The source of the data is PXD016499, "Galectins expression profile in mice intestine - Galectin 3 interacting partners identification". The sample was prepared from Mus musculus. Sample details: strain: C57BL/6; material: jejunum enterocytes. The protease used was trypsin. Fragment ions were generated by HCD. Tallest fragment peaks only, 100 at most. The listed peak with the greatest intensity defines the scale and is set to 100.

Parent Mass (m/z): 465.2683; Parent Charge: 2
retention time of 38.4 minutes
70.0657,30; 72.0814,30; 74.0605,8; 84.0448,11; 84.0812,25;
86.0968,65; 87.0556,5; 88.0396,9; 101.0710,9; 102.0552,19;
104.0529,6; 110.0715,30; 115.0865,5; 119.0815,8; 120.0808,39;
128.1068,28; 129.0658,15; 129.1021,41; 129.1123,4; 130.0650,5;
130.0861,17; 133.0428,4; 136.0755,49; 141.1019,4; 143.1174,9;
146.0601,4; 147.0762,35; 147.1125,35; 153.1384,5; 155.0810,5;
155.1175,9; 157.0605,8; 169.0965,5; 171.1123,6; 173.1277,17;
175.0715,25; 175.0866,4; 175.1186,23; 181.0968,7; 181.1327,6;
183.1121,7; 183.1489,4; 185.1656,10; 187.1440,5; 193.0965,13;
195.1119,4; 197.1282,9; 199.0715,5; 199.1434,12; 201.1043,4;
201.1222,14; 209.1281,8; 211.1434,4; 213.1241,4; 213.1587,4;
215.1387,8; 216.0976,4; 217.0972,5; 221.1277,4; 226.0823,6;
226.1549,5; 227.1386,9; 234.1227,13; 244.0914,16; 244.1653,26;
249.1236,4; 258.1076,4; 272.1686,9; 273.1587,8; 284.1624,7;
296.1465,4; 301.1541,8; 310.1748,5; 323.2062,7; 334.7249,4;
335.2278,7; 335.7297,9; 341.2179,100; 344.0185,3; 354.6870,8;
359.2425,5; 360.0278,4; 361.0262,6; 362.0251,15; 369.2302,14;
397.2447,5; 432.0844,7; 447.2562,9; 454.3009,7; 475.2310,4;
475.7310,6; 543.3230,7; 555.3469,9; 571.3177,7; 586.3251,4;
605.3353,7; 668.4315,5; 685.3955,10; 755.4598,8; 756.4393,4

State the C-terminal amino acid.
K (lysine).

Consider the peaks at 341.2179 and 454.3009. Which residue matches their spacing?
That is a gap of 113.0830, so it matches leucine or isoleucine (L/I) (residue mass 113.0841).

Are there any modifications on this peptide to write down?
No, none to report.

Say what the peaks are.
147.1125	y1+ +K
244.1653	y2+ +P
341.2179	y3+ +P
454.3009	y4+ +L
555.3469	y5+ +T
668.4315	y6+ +L
334.7249	y6++
755.4598	y7+ +S
175.0715	b2+ +SS
129.1021	y1-H2O+
130.0861	y1-NH3+
226.1549	y2-H2O+
227.1386	y2-NH3+
323.2062	y3-H2O+
369.2302	y7-H2O++
157.0605	b2-H2O+
244.0914	b3-H2O+
147.0762	a2+
70.0657	imm P
74.0605	imm T
84.0812	imm K-NH3
86.0968	imm L/I

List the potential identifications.
SSSLTLPPK (prob. 99%)

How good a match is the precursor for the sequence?
Using the theoretical m/z of 465.2687, one obtains an error of -1.0 ppm.